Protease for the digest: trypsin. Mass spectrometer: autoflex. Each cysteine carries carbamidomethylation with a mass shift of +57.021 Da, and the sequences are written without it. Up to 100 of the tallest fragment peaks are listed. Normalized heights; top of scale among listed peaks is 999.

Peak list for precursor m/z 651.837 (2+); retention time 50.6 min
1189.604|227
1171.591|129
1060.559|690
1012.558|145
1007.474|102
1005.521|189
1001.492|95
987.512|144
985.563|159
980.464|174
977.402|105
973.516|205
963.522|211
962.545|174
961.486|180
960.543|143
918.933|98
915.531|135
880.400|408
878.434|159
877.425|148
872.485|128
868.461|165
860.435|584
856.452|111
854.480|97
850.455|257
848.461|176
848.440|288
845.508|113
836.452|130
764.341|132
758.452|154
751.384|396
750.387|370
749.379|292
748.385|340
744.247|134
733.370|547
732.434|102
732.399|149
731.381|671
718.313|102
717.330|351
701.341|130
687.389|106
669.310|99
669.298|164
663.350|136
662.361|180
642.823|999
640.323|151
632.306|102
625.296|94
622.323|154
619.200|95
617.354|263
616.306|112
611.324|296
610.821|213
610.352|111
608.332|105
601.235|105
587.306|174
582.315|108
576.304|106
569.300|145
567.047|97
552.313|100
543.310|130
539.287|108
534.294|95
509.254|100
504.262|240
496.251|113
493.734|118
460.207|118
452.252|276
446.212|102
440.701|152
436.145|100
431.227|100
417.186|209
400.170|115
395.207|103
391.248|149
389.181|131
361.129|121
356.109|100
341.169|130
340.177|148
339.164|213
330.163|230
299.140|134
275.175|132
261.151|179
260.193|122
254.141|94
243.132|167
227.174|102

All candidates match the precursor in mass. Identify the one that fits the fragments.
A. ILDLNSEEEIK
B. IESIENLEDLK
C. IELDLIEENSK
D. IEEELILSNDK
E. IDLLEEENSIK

IESIENLEDLK, choice B. Totals of matched b and y ions: 4 for A, 10 for B, 3 for C, 4 for D and 3 for E.

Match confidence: almost certain, 99%
Interpreted peaks: 260.193 = y2, 504.262 = y4, 617.354 = y5, 731.381 = y6, 860.435 = y7, 973.516 = y8, 1060.559 = y9, 1189.604 = y10, 243.132 = b2, 330.163 = b3, 1171.591 = y10-H2O, 669.310 = b6-NH3, 642.823 = prec-H2O^2